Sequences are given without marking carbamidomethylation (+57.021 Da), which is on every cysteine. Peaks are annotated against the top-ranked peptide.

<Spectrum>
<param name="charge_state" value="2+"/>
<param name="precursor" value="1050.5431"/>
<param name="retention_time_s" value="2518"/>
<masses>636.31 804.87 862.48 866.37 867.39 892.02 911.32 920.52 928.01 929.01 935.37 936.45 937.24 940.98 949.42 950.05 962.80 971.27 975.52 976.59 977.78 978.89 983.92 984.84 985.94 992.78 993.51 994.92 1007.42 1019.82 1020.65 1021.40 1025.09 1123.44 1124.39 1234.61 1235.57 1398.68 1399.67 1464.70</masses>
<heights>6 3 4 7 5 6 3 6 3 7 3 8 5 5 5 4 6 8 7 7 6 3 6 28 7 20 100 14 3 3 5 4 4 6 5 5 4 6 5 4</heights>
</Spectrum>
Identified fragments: y5+ = 636.31, y7+ +TE = 866.37, y10+ +GAE = 1123.44, y12+ +FK = 1398.68, y16++ = 929.01, y17++ +K = 993.51, b13+ = 1464.70, b17++ = 984.84, y7+ isotope = 867.39, y10+ isotope = 1124.39, y12+ isotope = 1399.67
Top hit: DKSKSRFKGAETEYNRAL - strong
Modifications: none
Elemental formula: C90H146N28O30
Share of listed intensity explained: 52%
Cleavages seen: 7 of 17
Protein match: Probable Rho-GTPase-activating protein 7 (rga7, O94466)
Measured neutral mass: 2099.072 Da
Order taken from the database: S3-R6, F7-K8, G9-E11, T12-E13, Y14-A17

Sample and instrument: The sample under study is from Schizosaccharomyces pombe OY26. The study compares proteases alternative to trypsin (elastase, AspN, GluC, chymotrypsin, proteinase K), alone or in sequential digestion with trypsin, for protein identification and sequence coverage in fission yeast whole cell lysates. The runs deposited here are replicate digests of one lysate with AspN or GluC. Sample details: strain: oy26; material: whole cell lysate; extract: in-gel digest with AspN. The peptides result from digestion with Asp-N. Acquired on LTQ Orbitrap Elite with CID. Fragment m/z values are accurate only to about 0.5.